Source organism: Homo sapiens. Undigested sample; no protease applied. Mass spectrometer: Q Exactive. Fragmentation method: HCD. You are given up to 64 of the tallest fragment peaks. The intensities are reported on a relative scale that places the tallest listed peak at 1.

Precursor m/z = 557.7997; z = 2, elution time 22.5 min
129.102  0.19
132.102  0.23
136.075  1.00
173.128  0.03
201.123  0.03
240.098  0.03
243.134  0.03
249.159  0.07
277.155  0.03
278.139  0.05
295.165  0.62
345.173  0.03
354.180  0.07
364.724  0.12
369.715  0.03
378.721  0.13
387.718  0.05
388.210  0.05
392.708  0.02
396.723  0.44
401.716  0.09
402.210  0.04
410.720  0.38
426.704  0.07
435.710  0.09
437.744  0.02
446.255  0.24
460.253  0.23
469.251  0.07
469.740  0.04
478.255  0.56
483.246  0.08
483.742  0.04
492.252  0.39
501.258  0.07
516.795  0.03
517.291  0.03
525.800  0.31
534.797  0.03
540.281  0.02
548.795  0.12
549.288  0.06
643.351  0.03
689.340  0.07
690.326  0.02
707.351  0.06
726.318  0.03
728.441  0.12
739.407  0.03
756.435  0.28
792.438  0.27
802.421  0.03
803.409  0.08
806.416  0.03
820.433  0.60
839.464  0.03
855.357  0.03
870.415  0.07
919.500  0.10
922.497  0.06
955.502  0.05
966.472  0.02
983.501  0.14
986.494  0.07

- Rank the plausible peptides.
  KM(ox)RTSSIYL, very high

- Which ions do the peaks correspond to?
  m/z 132.102: y1
m/z 295.165: y2
m/z 839.464: y7
m/z 986.494: y8
m/z 707.351: b6
m/z 354.180: b6²⁺
m/z 820.433: b7
m/z 410.720: b7²⁺
m/z 983.501: b8
m/z 492.252: b8²⁺
m/z 277.155: y2-H2O
m/z 922.497: y8-CH4SO
m/z 643.351: b6-CH4SO
m/z 689.340: b6-H2O
m/z 690.326: b6-NH3
m/z 345.173: b6-H2O²⁺
m/z 756.435: b7-CH4SO
m/z 802.421: b7-H2O
m/z 803.409: b7-NH3
m/z 401.716: b7-H2O²⁺
m/z 402.210: b7-NH3²⁺
m/z 919.500: b8-CH4SO
m/z 966.472: b8-NH3
m/z 483.246: b8-H2O²⁺
m/z 483.742: b8-NH3²⁺
m/z 792.438: a7
m/z 955.502: a8
m/z 525.800: p-CH4SO²⁺
m/z 548.795: p-H2O²⁺
m/z 549.288: p-NH3²⁺
m/z 173.128: internal SI-CO
m/z 201.123: internal SI
m/z 136.075: immonium Y

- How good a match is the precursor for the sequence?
  Expected m/z 557.7999; deviation -0.3 ppm.

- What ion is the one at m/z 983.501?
  For m/z 983.501, the assignment is b8: the first 8 residues (KMRTSSIY), charge 1+.

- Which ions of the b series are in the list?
  b6, b7 and b8.

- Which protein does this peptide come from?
  ATP-dependent DNA/RNA helicase DHX36 (DHX36, Q9H2U1), residues 891 to 899.